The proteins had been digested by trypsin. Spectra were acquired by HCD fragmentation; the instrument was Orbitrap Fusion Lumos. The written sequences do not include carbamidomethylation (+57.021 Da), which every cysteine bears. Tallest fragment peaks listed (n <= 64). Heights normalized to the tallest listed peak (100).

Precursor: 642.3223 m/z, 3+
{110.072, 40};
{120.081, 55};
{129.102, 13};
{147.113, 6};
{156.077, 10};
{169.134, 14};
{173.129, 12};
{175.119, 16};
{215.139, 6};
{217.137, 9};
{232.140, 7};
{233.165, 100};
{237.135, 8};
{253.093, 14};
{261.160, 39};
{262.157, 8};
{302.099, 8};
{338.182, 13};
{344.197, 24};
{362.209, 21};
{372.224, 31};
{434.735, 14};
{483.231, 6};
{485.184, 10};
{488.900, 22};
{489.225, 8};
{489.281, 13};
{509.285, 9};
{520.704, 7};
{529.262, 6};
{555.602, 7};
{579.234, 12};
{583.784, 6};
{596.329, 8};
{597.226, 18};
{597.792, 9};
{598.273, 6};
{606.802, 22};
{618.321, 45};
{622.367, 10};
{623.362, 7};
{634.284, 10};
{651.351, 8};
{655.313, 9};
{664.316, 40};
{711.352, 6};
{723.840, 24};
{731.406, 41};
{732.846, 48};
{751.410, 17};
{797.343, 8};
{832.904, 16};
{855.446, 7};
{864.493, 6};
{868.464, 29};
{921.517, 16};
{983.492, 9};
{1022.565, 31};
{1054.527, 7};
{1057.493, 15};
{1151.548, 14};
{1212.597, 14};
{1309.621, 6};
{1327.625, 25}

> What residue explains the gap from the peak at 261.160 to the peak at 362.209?
A difference of 101.049 is observed; it matches threonine (T), residue mass 101.048.

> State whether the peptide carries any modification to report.
Yes. The peptide carries the following: deamidation on N6.

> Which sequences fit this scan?
FITVHN[Deamidated]GTADHLENISR (near certain, 99%)

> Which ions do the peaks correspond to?
mz,ion
110.072,imm H
120.081,imm F
175.119,y1+
215.139,internal IT
233.165,a2+
237.135,internal VH
253.093,internal HN[Deamidated]
261.160,b2+
338.182,internal TVH
344.197,b3-H2O+
362.209,b3+
434.735,y7++
489.281,y4+
555.602,y15+++
606.802,y11++
618.321,y5+
655.313,y12-H2O++
664.316,y12++
723.840,y13-H2O++
731.406,y6+
732.846,y13++
832.904,y15++
868.464,y7+
983.492,y8+
1054.527,y9+
1057.493,b10+
1212.597,y11+
1309.621,y12-H2O+
1327.625,y12+